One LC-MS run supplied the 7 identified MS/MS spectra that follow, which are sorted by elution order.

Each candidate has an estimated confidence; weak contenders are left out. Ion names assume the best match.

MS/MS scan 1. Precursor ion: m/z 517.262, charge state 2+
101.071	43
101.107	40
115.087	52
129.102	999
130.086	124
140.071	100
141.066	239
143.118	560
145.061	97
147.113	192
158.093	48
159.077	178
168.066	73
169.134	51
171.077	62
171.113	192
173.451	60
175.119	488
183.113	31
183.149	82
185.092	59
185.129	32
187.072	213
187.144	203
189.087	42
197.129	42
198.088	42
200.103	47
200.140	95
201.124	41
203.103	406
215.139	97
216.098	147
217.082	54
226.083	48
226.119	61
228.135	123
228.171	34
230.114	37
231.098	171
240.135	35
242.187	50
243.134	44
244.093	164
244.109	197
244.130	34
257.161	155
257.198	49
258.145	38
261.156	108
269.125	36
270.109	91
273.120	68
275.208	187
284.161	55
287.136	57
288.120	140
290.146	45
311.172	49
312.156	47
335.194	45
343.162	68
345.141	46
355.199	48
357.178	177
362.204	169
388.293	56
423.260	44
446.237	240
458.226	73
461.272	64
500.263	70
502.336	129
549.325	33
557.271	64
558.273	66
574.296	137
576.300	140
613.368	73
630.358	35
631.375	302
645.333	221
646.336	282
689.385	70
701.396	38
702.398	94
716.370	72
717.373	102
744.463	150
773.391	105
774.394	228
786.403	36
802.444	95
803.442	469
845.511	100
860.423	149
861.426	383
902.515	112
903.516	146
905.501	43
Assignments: 147.113 y1 +K; 261.156 y2 +N; 362.204 y3 +T; 461.272 y4 +V; 576.300 y5 +D; 689.385 y6 +L; 231.098 b2 +TE; 345.141 b3 +N; 458.226 b4 +L; 129.102 y1-H2O; 130.086 y1-NH3; 244.130 y2-NH3; 786.403 y7-NH3; 203.103 a2; 101.107 imm. K
Candidates:
1. TENLDVTNK (0.90)
Formula: C42H72N12O18
Intensity explained: 22%
Taxon: Fusobacterium nucleatum
Precursor neutral mass: 1032.509 Da
Residues whose order the peaks leave open: T1-E2

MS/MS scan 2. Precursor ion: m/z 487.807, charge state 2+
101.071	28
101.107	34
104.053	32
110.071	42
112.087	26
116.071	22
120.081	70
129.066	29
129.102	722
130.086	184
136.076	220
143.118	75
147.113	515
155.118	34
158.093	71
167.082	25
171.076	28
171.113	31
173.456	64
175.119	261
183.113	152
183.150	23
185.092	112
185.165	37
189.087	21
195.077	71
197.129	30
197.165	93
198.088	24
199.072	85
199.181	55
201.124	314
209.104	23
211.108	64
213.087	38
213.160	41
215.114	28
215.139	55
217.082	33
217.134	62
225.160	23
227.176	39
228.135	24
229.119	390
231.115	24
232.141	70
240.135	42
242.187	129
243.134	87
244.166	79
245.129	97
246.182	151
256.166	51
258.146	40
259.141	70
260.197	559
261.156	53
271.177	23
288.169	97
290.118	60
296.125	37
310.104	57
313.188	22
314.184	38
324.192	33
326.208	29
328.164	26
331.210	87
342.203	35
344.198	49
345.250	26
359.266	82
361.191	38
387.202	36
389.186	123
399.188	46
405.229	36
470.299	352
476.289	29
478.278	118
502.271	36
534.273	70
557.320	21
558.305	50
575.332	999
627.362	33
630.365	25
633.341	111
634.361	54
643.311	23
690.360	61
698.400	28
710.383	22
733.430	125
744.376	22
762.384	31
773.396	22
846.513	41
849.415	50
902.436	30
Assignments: 147.113 y1 +K; 246.182 y2 +V; 345.250 y3 +V; 476.289 y4 +M; 634.361 y6 +SA; 733.430 y7 +V; 846.513 y8 +I; 242.187 b2 +KI; 630.365 b6; 129.102 y1-H2O; 130.086 y1-NH3; 225.160 b2-NH3; 101.107 a1; 104.053 imm. M
Candidates:
1. KIVSAMVVK (0.90)
Formula: C44H83N11O11S
Intensity explained: 23%
Taxon: Fusobacterium nucleatum
Precursor neutral mass: 973.599 Da
Residues whose order the peaks leave open: S4-A5

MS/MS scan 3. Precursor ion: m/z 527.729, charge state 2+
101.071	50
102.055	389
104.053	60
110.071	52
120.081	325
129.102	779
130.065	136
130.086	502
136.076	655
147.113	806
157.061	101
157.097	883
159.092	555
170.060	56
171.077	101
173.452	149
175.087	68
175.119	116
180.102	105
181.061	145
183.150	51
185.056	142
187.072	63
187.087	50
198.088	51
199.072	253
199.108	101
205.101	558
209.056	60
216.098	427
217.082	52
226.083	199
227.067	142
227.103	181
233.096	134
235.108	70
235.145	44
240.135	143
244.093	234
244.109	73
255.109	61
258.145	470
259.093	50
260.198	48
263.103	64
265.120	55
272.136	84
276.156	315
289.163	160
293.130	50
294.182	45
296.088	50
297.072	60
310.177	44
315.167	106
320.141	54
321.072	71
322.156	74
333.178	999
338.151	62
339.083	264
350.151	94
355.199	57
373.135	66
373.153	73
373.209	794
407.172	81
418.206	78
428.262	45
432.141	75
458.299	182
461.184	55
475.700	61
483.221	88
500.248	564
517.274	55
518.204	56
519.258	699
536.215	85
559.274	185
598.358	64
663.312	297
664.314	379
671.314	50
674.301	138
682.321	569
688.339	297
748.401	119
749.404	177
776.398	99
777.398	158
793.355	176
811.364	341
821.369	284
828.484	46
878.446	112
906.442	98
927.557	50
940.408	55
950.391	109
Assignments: 147.113 y1 +K; 276.156 y2 +E; 333.178 y3 +G; 519.258 y4 +W; 682.321 y5 +Y; 811.364 y6 +E; 940.408 y7 +E; 244.093 b2 +NE; 373.135 b3 +E; 129.102 y1-H2O; 130.086 y1-NH3; 258.145 y2-H2O; 315.167 y3-H2O; 664.314 y5-H2O; 793.355 y6-H2O; 226.083 b2-H2O; 227.067 b2-NH3; 216.098 a2; 373.153 int. WGE; 407.172 int. YWG; 536.215 int. EYWG; 102.055 imm. E; 136.076 imm. Y; 159.092 imm. W
Candidates:
1. NEEYWGEK (0.99)
Formula: C47H63N11O17
Intensity explained: 47%
Taxon: Fusobacterium nucleatum
Precursor neutral mass: 1053.443 Da
Residues whose order the peaks leave open: none
Further peaks fit a co-eluting peptide: TMFDGEPEK (2+), giving 233.096 b2; 373.209 y3; 559.274 y5; 674.301 y6; 821.369 y7

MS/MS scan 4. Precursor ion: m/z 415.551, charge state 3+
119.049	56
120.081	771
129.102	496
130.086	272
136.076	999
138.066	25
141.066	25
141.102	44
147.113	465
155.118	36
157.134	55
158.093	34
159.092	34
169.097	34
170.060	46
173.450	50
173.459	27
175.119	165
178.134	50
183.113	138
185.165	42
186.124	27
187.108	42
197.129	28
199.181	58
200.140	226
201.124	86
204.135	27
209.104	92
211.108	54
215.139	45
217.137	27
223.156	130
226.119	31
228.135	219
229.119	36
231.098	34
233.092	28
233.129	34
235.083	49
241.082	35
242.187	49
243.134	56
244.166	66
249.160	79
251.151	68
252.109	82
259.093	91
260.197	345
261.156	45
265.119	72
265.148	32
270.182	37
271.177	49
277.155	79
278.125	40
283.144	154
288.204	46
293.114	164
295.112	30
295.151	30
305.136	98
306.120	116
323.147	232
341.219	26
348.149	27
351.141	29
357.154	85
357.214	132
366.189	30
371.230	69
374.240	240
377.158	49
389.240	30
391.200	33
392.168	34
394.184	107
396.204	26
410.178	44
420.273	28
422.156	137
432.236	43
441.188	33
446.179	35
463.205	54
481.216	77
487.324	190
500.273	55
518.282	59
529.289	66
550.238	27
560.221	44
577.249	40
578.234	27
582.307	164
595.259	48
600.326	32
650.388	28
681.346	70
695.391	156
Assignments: 147.113 y1 +K; 260.197 y2 +L; 374.240 y3 +N; 487.324 y4 +L; 244.166 y4++; 650.388 y5 +Y; 323.147 b3 +ANH; 394.184 b4 +A; 481.216 b5 +S; 595.259 b6 +N; 129.102 y1-H2O; 130.086 y1-NH3; 242.187 y2-H2O; 357.214 y3-NH3; 305.136 b3-H2O; 306.120 b3-NH3; 377.158 b4-NH3; 463.205 b5-H2O; 577.249 b6-H2O; 578.234 b6-NH3; 158.093 a2; 295.151 a3; 366.189 a4; 341.219 int. LNL; 391.200 int. NYL; 410.178 int. NHAS; 136.076 imm. Y
Candidates:
1. ANHASNYLNLK (0.99)
Formula: C54H85N17O17
Intensity explained: 45%
Taxon: Fusobacterium nucleatum
Precursor neutral mass: 1243.631 Da
Residues whose order the peaks leave open: A1-H3

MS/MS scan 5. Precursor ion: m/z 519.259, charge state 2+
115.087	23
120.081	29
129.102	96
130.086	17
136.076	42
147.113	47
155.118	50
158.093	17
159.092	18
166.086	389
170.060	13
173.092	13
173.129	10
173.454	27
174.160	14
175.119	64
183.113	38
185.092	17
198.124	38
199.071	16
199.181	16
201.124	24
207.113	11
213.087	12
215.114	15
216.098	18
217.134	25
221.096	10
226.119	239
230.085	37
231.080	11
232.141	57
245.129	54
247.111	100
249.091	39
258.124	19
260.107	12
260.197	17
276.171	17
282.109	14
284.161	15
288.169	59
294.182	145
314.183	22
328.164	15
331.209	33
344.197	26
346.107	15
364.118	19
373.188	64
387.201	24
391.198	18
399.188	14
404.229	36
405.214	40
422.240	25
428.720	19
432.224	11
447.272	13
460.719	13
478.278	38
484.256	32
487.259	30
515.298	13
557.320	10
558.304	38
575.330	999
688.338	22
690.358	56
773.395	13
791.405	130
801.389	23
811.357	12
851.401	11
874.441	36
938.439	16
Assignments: 175.119 y1 +R; 232.141 y2 +G; 331.209 y3 +V; 478.278 y4 +F; 575.330 y5 +P; 288.169 y5++; 690.358 y6 +D; 791.405 y7 +T; 938.439 y8 +M(ox); 247.111 b2 +VM(ox); 158.093 y1-NH3; 215.114 y2-NH3; 314.183 y3-NH3; 558.304 y5-NH3; 773.395 y7-H2O; 387.201 y7-H2O++; 874.441 y8-CH4SO; 460.719 y8-H2O++; 183.113 b2-CH4SO; 284.161 b3-CH4SO; 399.188 b4-CH4SO; 487.259 prec-CH4SO++; 185.092 int. DP-CO; 213.087 int. DP; 217.134 int. PF-CO; 221.096 int. M(ox)T-CO; 231.080 int. M(ox)T-H2O; 245.129 int. PF; 249.091 int. M(ox)T; 344.197 int. PFV; 346.107 int. M(ox)TD-H2O; 364.118 int. M(ox)TD; 120.081 imm. F
Candidates:
1. VM(ox)TDPFVGR (0.99)
Formula: C45H72N12O14S
Intensity explained: 54%
Taxon: Fusobacterium nucleatum
Precursor neutral mass: 1036.503 Da
Residues whose order the peaks leave open: none

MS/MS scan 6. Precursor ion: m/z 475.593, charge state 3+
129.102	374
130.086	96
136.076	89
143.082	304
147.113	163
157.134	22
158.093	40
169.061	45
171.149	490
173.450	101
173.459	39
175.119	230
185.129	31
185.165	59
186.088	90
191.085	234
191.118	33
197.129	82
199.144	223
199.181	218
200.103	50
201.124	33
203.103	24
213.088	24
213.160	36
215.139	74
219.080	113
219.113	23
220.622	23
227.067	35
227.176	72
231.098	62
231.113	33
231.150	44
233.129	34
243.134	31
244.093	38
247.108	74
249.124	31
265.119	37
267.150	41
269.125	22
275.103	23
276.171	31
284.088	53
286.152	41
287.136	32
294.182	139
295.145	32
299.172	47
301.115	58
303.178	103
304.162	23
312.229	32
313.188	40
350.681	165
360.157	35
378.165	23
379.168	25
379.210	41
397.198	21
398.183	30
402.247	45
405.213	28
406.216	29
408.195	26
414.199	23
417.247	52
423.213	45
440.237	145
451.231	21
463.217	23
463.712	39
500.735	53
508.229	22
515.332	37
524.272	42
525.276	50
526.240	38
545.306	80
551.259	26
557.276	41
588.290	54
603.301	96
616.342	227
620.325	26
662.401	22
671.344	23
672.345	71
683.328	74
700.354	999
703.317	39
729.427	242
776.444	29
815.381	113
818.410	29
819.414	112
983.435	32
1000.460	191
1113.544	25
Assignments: 175.119 y1 +R; 303.178 y2 +Q; 440.237 y3 +H; 220.622 y3++; 603.301 y4 +Y; 700.354 y5 +P; 350.681 y5++; 815.381 y6 +D; 408.195 y6++; 1000.460 y8 +GQ; 500.735 y8++; 1113.544 y9 +L; 557.276 y9++; 199.144 b2 +VV; 312.229 b3 +L; 158.093 y1-NH3; 286.152 y2-NH3; 423.213 y3-NH3; 683.328 y5-NH3; 463.217 y7-H2O++; 463.712 y7-NH3++; 983.435 y8-NH3; 171.149 a2; 185.165 int. VL-CO; 186.088 int. GQ; 199.181 int. LL-CO; 213.088 int. DP; 213.160 int. VL; 227.176 int. LL; 244.093 int. QD; 299.172 int. LGQ; 301.115 int. GQD; 398.183 int. PYH; 414.199 int. LGQD; 526.240 int. PYHQ; 136.076 imm. Y
Candidates:
1. VVLLGQDPYHQR (0.99)
Formula: C64H101N19O18
Intensity explained: 50%
Taxon: Fusobacterium nucleatum
Precursor neutral mass: 1423.757 Da
Residues whose order the peaks leave open: G5-Q6
Further peaks fit a co-eluting peptide: ATNFLVGAR (2+), giving 287.136 b3; 402.247 y4; 515.332 y5; 662.401 y6; 776.444 y7

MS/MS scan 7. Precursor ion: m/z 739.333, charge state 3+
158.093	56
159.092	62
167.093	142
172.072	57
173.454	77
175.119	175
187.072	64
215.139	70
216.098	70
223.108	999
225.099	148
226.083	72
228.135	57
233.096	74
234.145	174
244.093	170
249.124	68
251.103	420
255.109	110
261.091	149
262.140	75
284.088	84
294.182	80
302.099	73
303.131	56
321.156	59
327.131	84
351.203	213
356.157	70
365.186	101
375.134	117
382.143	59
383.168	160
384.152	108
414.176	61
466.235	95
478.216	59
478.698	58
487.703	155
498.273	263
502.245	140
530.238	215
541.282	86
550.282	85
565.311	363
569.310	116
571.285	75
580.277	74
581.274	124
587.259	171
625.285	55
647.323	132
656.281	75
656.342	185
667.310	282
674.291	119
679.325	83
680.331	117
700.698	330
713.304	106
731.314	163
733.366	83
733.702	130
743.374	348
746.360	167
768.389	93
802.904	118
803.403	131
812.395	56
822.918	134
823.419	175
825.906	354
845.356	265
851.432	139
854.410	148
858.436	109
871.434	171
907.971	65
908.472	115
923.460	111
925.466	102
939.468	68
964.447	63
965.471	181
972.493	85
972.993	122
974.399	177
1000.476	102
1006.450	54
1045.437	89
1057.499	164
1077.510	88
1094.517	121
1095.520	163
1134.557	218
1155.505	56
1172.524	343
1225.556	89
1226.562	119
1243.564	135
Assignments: 294.182 y2 +FK; 351.203 y3 +G; 498.273 y4 +F; 569.310 y5 +A; 656.342 y6 +S; 743.374 y7 +S; 871.434 y8 +Q; 1000.476 y9 +E; 1057.499 y10 +G; 225.099 b2 +HS; 383.168 b4 +SA; 530.238 b5 +F; 587.259 b6 +G; 674.291 b7 +S; 731.314 b8 +G; 845.356 b9 +N; 974.399 b10 +E; 487.703 b10++; 1045.437 b11 +A; 854.410 y8-NH3; 1225.556 y12-NH3; 656.281 b7-H2O; 713.304 b8-H2O; 414.176 b9-H2O++; 478.698 b10-H2O++; 502.245 a5; 303.131 int. QSS; 1226.562 y12-NH3 isotope
Candidates:
1. HSSAFGSGNEANGEQSSAFGFK (0.90)
Formula: C94H134N28O35
Intensity explained: 30%
Taxon: Fusobacterium nucleatum
Precursor neutral mass: 2214.977 Da
Residues whose order the peaks leave open: H1-S2, S3-A4, F21-K22
Further peaks fit a co-eluting peptide: DREVAPAWRPNGSVDVQYR (3+), giving 175.119 y1; 565.311 y4; 571.285 b5; 923.460 y8; 1134.557 y10

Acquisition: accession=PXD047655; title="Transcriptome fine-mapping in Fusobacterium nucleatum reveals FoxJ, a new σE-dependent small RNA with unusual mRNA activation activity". The sample material stems from Fusobacterium nucleatum subsp. nucleatum ATCC 23726. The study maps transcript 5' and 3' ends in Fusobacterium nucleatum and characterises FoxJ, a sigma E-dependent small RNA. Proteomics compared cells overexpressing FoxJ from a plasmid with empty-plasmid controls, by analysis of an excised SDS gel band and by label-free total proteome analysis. Conditions of this sample: strain: ATCC 23726; material: cells; genome: NZ_CP028109.1. The peptides come from proteins digested with trypsin. MS/MS on Orbitrap Fusion, fragmentation by HCD.